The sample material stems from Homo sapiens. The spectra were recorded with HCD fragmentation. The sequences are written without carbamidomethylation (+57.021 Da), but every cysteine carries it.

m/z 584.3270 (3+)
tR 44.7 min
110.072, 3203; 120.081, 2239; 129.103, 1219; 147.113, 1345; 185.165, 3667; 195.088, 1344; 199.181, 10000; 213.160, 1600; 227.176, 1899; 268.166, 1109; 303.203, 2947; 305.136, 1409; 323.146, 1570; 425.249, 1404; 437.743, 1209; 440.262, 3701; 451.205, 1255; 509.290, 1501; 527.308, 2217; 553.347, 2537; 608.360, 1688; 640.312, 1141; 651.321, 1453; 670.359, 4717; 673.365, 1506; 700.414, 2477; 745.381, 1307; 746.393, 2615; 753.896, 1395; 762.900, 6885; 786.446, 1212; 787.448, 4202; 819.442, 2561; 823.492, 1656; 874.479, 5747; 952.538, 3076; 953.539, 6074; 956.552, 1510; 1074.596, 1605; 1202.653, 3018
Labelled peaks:
147.113,y_1 +K
303.203,y_3 +GV
440.262,y_4 +H
553.347,y_5 +L
700.414,y_6 +F
787.448,y_7 +S
874.479,y_8 +S
437.743,y_8 2+
1074.596,y_10 +SL
1202.653,y_12 +GA
670.359,y_13 2+ +H
762.900,y_15 2+ +GQ
819.442,y_16 2+ +I
227.176,b_2 +LI
129.103,y_1-H2O
753.896,y_15-H2O 2+
746.393,b_8-H2O
199.181,a_2
195.088,internal HG
323.146,internal GQH
110.072,Imm-H
120.081,Imm-F
Likeliest peptide: LIGQHGASLSSFLHGVK
Confidence: 99%
Share of listed intensity explained: 66% | Bond coverage: 12 of 16 | Species: Homo sapiens | Precursor neutral mass: 1749.959 Da